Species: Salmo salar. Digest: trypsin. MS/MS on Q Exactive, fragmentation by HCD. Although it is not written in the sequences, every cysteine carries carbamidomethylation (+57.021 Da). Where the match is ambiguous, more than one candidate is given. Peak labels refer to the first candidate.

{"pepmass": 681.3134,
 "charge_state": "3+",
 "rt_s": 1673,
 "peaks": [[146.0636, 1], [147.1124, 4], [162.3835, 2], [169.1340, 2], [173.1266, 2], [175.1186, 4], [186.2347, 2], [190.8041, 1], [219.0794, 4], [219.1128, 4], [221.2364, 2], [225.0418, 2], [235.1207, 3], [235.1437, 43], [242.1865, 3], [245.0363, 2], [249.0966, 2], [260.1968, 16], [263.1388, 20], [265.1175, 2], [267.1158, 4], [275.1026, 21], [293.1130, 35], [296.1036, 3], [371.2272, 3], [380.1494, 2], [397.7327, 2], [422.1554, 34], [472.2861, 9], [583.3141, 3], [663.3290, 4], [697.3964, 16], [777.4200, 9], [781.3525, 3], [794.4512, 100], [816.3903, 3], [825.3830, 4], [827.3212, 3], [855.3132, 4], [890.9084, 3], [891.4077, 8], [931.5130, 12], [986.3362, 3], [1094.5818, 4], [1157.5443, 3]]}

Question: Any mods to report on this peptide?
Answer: No modifications to list.

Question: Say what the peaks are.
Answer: y(7)+ at 794.4512 | a(2)+ at 235.1437 | b(2)+ at 263.1388 | y(6)+ at 697.3964 | y(8)+ at 931.5130 | y(7)-NH3+ at 777.4200 | y(4)+ at 472.2861 | y(1)+ at 175.1186 | y(9)+ at 1094.5818 | int. MS at 219.0794 | y(5)-NH3+ at 583.3141 | int. HP at 235.1207 | y(13)++ at 781.3525 | y(7)++ at 397.7327

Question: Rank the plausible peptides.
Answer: VYMSSGYCYHPPQPTVR, 99%

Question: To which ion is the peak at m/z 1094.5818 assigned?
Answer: The signal at m/z 1094.5818 is annotated y(9)+: the last 9 residues (YHPPQPTVR), charge 1+.